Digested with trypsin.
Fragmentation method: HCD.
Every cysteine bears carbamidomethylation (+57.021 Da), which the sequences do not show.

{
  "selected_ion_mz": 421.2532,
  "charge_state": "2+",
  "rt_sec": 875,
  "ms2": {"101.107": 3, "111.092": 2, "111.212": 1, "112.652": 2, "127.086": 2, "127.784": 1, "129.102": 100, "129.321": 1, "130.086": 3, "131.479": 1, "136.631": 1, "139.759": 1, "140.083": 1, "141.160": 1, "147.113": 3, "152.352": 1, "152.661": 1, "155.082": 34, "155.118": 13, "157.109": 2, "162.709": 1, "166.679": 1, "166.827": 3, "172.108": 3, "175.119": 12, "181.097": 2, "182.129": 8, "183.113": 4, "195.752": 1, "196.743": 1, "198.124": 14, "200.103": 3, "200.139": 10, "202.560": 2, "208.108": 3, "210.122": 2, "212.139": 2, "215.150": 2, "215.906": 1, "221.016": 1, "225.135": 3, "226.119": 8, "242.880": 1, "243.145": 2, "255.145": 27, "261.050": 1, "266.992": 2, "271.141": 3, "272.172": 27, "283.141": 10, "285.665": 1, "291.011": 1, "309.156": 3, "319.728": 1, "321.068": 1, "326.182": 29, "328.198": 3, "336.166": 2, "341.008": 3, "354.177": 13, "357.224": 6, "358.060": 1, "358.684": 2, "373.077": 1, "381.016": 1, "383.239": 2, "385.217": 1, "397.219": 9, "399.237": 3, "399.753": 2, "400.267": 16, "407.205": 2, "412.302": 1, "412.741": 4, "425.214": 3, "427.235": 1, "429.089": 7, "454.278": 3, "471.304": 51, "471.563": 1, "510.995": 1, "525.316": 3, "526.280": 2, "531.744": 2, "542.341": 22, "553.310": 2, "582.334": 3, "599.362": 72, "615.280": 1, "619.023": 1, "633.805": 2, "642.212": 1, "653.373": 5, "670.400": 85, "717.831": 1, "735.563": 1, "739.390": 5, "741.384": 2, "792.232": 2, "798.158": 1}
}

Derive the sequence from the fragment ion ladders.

The precursor ion at m/z 421.2532 carries charge 2+, so its neutral mass is 840.492 Da.

From a start of water plus a proton (19.018), the y ions read from the C-terminal end:
y1 175.119: +156.101 = R
y2 272.172: +97.053 = P
y3 400.267: +128.095 = K
y4 471.304: +71.037 = A
y5 542.341: +71.037 = A
y6 599.362: +57.021 = G
y7 670.400: +71.038 = A
From the last y ion to the whole peptide (MH+): 171.10 = K with the terminal +43.01

Beginning at a proton (1.007), read the b ions from the N-terminus:
b1 172.108: +171.101 = K with the terminal +43.01
b2 243.145: +71.037 = A

The peptide (carb)-KAGAAKPR is the match, with a theoretical mass of 840.493 Da.

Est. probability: 99%
Labelled peaks: 670.40 [y7], 599.36 [y6], 471.30 [y4], 272.17 [y2], 255.15 [y2-NH3], 542.34 [y5], 400.27 [y3], 354.18 [b4-NH3], 175.12 [y1], 283.14 [b3-NH3], 200.14 [internal-AK], 226.12 [b2-NH3], 653.37 [y7-NH3], 412.74 [precursor-NH3++], 525.32 [y5-NH3], 225.14 [b2-H2O], 425.21 [b5-NH3], 582.33 [y6-NH3], 454.28 [y4-NH3], 271.14 [internal-AGAA], 328.20 [internal-GAAK], 101.11 [imm K], 200.10 [internal-AGA], 172.11 [b1], 157.11 [y1-H2O], 243.15 [b2], 383.24 [y3-NH3], 553.31 [b6-NH3], 215.15 [a2]